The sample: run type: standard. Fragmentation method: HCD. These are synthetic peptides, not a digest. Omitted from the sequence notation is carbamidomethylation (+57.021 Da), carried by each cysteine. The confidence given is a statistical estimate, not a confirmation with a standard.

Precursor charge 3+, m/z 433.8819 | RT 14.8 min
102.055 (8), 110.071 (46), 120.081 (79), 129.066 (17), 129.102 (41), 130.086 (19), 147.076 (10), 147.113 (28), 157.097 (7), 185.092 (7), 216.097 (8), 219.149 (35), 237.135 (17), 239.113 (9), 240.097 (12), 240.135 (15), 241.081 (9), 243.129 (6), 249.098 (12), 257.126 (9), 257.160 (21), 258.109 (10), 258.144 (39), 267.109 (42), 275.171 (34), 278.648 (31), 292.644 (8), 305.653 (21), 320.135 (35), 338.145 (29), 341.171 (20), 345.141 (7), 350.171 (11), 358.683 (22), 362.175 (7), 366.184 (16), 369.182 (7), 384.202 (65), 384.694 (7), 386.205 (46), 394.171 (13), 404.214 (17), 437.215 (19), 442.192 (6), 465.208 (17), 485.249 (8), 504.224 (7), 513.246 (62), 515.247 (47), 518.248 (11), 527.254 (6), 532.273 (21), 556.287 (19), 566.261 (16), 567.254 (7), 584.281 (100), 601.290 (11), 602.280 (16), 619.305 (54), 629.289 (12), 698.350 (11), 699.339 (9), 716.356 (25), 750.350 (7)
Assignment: FVHEAPSQEQK (prob. 99%)
Matched intensity: 84%
What each peak is:
102.055 8 imm E
110.071 46 imm H
120.081 79 imm F
129.066 17 ?
129.102 41 y1-H2O
130.086 19 y1-NH3
147.076 10 ?
147.113 28 y1
157.097 7 int(PS-CO)
185.092 7 int(PS)
216.097 8 int(SQ)
219.149 35 a2
237.135 17 int(VH)
239.113 9 int(HE-CO)
240.097 12 int(QE-H2O)
240.135 15 ?
241.081 9 ?
243.129 6 ?
249.098 12 int(HE-H2O)
257.126 9 b4 2+
257.160 21 y2-H2O
258.109 10 int(QE)
258.144 39 y2-NH3
267.109 42 int(HE)
275.171 34 y2
278.648 31 ?
292.644 8 b5 2+
305.653 21 ?
320.135 35 int(HEA-H2O)
338.145 29 int(HEA)
341.171 20 b6 2+
345.141 7 int(SQE)
350.171 11 y6-NH3 2+
358.683 22 y6 2+
362.175 7 ?
366.184 16 ?
369.182 7 ?
384.202 65 b3
384.694 7 ?
386.205 46 y3-H2O
394.171 13 ?
404.214 17 y3
437.215 19 int(VHEA)
442.192 6 int(PSQE)
465.208 17 ?
485.249 8 a4
504.224 7 ?
513.246 62 b4
515.247 47 y4-NH3
518.248 11 y9-H2O 2+
527.254 6 y9 2+
532.273 21 y4
556.287 19 a5
566.261 16 ?
567.254 7 ?
584.281 100 b5
601.290 11 y5-H2O
602.280 16 y5-NH3
619.305 54 y5
629.289 12 ?
698.350 11 y6-H2O
699.339 9 ?
716.356 25 y6
750.350 7 b7-H2O